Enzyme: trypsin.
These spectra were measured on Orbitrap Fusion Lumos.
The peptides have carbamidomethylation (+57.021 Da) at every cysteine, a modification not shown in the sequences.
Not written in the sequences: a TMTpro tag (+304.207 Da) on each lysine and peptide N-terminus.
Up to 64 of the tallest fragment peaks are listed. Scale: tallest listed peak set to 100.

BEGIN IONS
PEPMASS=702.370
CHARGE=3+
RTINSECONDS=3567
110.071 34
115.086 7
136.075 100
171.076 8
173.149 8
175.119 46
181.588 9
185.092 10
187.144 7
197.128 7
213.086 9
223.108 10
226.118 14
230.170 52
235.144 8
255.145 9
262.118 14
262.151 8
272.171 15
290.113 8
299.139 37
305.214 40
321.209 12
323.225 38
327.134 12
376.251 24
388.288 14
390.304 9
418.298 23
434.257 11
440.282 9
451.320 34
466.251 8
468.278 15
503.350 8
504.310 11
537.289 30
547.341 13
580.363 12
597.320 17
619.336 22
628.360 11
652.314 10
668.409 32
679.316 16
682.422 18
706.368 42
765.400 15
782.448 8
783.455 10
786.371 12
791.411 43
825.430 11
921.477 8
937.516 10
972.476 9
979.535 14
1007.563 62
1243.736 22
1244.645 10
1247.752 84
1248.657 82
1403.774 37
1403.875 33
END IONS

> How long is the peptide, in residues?
Peptide length = 16 residues.

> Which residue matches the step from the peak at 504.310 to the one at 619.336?
A gap of 115.026 fits aspartate (D), residue mass 115.027.

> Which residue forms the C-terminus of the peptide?
Arginine, written R.

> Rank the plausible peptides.
AQDSYQTPQNPSIVPR
Chance of being right: 0.99
Other candidates: none

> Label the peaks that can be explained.
175.119 is y1+ | 272.171 is y2+ | 668.409 is y6+ | 782.448 is y7+ | 1007.563 is y9+ | 376.251 is b1+ | 504.310 is b2+ | 619.336 is b3+ | 706.368 is b4+ | 255.145 is y2-NH3+ | 136.075 is immonium Y | 305.214 is whole tag

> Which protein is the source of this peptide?
Serine/threonine-protein kinase SMG1 (Smg1, Q8BKX6), residues 2231 to 2246.

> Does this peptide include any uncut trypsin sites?
None present.